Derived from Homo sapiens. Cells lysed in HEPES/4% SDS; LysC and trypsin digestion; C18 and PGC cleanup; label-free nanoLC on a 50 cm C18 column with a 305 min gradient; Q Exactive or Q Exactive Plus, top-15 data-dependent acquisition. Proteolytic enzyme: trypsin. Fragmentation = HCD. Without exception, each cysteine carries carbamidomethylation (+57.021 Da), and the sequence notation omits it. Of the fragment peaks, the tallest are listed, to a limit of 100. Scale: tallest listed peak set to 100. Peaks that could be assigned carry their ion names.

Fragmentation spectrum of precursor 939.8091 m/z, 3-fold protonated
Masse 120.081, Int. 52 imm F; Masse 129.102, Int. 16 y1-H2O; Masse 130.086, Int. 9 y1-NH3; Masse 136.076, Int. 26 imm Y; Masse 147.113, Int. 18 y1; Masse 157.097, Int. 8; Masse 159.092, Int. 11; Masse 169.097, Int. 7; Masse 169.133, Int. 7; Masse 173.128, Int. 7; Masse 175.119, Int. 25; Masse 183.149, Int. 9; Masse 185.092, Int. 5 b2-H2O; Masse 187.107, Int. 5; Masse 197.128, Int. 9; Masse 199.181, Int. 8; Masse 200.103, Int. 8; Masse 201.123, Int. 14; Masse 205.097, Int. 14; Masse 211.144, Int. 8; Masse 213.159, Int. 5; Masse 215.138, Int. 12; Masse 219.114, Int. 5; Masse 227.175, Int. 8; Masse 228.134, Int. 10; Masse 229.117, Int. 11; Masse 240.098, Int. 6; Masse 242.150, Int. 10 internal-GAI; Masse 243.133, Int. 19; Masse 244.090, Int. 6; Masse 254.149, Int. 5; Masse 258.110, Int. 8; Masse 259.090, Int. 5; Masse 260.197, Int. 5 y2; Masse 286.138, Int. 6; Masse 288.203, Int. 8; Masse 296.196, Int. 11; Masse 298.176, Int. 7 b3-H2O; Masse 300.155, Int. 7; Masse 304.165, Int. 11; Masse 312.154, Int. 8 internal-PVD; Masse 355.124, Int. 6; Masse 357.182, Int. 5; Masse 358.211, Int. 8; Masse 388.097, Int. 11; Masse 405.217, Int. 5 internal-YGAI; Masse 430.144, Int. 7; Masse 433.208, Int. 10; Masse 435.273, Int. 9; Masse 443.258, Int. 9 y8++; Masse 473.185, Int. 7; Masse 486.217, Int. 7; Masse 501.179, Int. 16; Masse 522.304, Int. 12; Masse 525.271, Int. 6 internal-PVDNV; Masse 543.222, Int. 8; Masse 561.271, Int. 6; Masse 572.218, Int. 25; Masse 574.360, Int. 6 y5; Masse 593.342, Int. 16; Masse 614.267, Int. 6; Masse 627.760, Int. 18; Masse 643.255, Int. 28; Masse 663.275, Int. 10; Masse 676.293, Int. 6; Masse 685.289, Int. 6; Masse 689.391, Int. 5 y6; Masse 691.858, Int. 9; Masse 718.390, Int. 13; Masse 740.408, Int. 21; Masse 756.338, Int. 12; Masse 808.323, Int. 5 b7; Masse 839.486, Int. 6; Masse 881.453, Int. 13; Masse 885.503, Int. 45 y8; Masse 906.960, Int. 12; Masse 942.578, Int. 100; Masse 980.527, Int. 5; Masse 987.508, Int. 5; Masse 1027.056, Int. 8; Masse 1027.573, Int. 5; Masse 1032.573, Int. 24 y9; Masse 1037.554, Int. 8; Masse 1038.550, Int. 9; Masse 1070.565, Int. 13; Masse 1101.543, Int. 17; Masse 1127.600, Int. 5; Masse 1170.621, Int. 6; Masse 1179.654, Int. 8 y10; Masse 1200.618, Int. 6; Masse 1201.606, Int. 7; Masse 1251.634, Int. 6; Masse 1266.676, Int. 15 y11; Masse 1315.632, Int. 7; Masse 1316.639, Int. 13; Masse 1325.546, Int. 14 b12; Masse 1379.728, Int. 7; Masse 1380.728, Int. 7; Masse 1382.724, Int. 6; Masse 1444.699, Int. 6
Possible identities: {"TTIANM(+15.99)CPEYGAILSFFPVDNVTLK": "90%"}
PTMs: oxidation on M6; Elemental formula: C127H197N29O39S2; Error: +10.3 ppm; Share of listed intensity explained: 26%; Cleavages seen: 10 of 24; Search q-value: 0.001; From protein: Iron-responsive element-binding protein 2 (IREB2, P48200); Observed mass: 2816.405 Da; Order not fixed by the main ion series: T1-C7, P8-A12, P18-V19, N21-T23